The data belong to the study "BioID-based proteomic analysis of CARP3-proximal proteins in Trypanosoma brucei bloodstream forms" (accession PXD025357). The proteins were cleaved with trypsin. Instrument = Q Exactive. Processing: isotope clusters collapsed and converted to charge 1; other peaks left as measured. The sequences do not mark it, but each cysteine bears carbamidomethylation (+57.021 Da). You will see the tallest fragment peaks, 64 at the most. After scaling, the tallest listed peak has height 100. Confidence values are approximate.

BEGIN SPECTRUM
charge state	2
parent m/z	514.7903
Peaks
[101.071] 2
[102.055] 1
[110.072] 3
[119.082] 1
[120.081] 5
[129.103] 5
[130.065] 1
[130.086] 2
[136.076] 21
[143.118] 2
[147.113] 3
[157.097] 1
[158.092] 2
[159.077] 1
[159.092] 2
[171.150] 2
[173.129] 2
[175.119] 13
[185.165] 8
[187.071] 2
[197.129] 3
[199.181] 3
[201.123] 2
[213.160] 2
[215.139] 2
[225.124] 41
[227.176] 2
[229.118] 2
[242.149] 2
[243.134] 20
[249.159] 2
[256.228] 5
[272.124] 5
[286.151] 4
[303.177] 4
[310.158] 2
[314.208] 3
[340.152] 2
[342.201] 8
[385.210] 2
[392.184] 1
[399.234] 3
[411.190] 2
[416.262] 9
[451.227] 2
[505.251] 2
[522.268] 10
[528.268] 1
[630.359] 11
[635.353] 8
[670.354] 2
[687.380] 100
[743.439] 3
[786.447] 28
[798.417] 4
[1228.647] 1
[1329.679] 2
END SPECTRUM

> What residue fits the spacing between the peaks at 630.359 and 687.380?
The distance between the peaks is 57.021, which fits the residue mass of glycine (G), 57.021.

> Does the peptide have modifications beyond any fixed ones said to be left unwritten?
Yes, modified as follows: acetylation on the N-terminus.

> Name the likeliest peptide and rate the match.
(ac)-SLVGDVLQR (almost certain, 99%)

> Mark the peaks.
- 687.380: y6
- 225.124: b2-H2O
- 786.447: y7
- 243.134: b2
- 175.119: y1
- 630.359: y5
- 416.262: y3
- 342.201: b3
- 185.165: int(LV-CO)
- 272.124: int(VGD)
- 129.103: int(VG-CO)
- 303.177: y2
- 286.151: y2-NH3
- 314.208: a3
- 399.234: y3-NH3
- 670.354: y6-NH3
- 385.210: y7-NH3++
- 101.071: immonium Q
- 213.160: int(LV)
- 215.139: a2
- 158.092: y1-NH3
- 242.149: int(LQ)
- 102.055: a1
- 157.097: int(VG)

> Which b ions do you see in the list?
b2 and b3.

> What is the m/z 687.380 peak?
m/z 687.380 is due to y6, that is, the last 6 residues (GDVLQR), charge 1+.

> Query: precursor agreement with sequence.
The error is -0.2 ppm relative to the theoretical m/z of 514.7904.